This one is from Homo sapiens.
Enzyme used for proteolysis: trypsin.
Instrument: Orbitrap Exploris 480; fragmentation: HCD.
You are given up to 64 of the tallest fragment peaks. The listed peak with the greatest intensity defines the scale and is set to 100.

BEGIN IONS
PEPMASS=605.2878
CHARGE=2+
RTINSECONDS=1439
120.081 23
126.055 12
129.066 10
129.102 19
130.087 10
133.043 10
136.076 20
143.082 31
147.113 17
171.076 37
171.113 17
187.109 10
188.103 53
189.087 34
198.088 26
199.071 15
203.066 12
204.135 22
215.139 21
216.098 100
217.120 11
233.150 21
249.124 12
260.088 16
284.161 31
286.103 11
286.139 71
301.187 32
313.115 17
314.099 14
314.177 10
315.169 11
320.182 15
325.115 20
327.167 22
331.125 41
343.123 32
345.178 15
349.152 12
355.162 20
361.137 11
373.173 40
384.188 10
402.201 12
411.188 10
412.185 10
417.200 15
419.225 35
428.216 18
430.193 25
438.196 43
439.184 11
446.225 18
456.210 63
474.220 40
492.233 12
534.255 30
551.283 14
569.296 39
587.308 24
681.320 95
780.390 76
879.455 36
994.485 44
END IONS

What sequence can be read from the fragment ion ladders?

Precursor (2+) at m/z 605.2878: neutral mass 1208.561 Da.

y ions, from the C-terminus, starting at water plus a proton (19.018):
y1 147.113: +128.095 = K
y2 204.135: +57.022 = G
y4 419.225: +215.090 = a gap (could be N + T, or Q + S, in either order)
y5 534.255: +115.030 = D
y6 681.320: +147.065 = F
y7 780.390: +99.070 = V
y8 879.455: +99.065 = V
y9 994.485: +115.030 = D
The whole peptide (MH+) lies 215.08 above the last y ion, matching a gap (could be N + T, or Q + S, in either order)

For the b series, read from the N-terminus and start from a proton (1.007):
b2 216.098: +215.091 = a gap (could be N + T, or Q + S, in either order)
b3 331.125: +115.027 = D
b4 430.193: +99.068 = V

These singly charged ions give only part of the sequence: {215.091}DVVFD{215.090}GK.

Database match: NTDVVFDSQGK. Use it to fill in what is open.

NT accounts for the 215.091 gap (calc. 215.091).
SQ accounts for the 215.090 gap (calc. 215.091).
The whole peptide comes to 1208.567 Da, against 1208.561 measured.

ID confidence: 0.90
Matched peaks: F immonium (120.08); y1-H2O+ (129.10); y1-NH3+ (130.09); y1+ (147.11); y2-NH3+ (187.11); a2+ (188.10); b2-H2O+ (198.09); b2-NH3+ (199.07); internal DS (203.07); y2+ (204.14); b2+ (216.10); b3-H2O+ (313.12); b3-NH3+ (314.10); y3-NH3+ (315.17); b3+ (331.13); y4-NH3+ (402.20); b4-H2O+ (412.19); y4+ (419.23); b4+ (430.19); y5+ (534.26); y6+ (681.32); y7+ (780.39); y8+ (879.46); y9+ (994.49)